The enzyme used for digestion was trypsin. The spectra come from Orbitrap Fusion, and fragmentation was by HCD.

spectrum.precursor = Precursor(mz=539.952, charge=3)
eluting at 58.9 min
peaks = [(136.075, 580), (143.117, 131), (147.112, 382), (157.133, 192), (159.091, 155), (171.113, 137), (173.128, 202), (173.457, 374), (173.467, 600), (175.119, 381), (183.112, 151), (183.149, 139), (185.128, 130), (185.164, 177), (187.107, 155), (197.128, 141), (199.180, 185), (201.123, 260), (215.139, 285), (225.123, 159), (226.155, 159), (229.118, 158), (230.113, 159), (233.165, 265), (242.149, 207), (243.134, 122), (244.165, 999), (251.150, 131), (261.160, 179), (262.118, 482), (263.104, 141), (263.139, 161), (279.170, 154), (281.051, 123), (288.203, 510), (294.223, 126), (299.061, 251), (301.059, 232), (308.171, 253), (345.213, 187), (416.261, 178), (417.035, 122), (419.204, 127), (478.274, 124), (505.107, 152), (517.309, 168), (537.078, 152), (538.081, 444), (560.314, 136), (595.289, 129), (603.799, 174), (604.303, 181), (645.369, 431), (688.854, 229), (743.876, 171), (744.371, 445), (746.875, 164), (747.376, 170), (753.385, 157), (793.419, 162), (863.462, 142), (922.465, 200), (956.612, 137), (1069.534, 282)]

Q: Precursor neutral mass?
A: It comes to 1616.834 Da, via (m/z − 1.00728) × 3.

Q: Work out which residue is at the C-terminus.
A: Lysine, written K.

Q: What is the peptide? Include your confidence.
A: {"IQGLHFEGPFFTPK": 0.99}

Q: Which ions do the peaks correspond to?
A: [(147.112, "y1"), (225.123, "b2-NH3"), (226.155, "y2-H2O"), (242.149, "b2"), (244.165, "y2"), (308.171, "int. GLH"), (345.213, "y3"), (595.289, "y10-NH3^2"), (603.799, "y10^2"), (604.303, "y10^2+i"), (688.854, "y12^2"), (743.876, "y13-H2O^2"), (744.371, "y13-NH3^2"), (793.419, "y7"), (922.465, "y8"), (1069.534, "y9")]

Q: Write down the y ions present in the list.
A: y1, y2, y3, y7, y8, y9, y10 and y12.